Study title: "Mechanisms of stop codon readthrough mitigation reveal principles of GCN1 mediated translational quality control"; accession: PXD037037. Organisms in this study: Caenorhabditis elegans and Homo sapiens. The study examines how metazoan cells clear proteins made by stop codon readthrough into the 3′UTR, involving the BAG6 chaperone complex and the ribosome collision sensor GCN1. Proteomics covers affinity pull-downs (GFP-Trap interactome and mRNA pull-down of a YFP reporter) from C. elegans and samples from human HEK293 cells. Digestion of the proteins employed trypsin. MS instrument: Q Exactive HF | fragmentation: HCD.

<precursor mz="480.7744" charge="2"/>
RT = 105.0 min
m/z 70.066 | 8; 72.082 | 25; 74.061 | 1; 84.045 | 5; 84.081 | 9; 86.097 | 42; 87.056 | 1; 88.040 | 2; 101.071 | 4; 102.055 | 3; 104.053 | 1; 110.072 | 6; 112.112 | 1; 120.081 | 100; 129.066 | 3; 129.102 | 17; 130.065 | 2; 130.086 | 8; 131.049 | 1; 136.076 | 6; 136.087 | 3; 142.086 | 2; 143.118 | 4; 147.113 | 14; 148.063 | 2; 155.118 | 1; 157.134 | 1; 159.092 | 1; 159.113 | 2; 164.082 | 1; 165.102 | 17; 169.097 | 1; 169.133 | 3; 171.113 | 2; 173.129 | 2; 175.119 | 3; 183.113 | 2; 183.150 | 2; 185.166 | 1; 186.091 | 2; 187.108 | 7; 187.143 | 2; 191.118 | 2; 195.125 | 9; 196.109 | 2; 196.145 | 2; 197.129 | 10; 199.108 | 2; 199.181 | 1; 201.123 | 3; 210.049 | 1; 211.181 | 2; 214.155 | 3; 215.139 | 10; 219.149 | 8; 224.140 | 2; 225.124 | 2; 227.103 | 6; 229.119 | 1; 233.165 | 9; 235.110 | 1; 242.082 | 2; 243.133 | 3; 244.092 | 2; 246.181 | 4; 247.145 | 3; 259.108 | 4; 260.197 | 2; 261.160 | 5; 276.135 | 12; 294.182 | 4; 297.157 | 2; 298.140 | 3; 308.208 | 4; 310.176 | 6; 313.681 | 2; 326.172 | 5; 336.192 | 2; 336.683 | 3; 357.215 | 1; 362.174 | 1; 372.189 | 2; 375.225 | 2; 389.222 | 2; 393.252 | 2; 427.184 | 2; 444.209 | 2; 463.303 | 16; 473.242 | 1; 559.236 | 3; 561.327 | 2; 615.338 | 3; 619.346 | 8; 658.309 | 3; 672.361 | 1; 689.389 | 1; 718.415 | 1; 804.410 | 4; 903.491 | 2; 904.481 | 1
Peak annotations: 147.113 -> y1, 294.182 -> y2, 393.252 -> y3, 619.346 -> y5, 310.176 -> y5++, 718.415 -> y6, 243.133 -> b2, 129.102 -> y1-H2O, 130.086 -> y1-NH3, 225.124 -> b2-H2O, 102.055 -> a1, 215.139 -> a2, 169.133 -> VP-CO internal, 197.129 -> VP internal, 199.108 -> PE-CO internal, 201.123 -> EV-CO internal, 219.149 -> VF-CO internal, 227.103 -> PE internal, 229.119 -> EV internal, 247.145 -> VF internal, 326.172 -> VPE internal, 473.242 -> PEVF internal, 70.066 -> Imm-P, 72.082 -> Imm-V, 84.045 -> Imm-E-H2O, 84.081 -> Imm-K-NH3, 86.097 -> Imm-L/I, 120.081 -> Imm-F
Interpretation: EIVPEVFK, 95%
Monoisotopic mass: 959.5328 Da
Explained intensity: 59%
Cleavages seen: 5 of 7
Protein match: Uncharacterized protein (CELE_K08F4.5, Q21354)
Protein's organism: Caenorhabditis elegans
Stretches of unproven order: E1-I2, P4-E5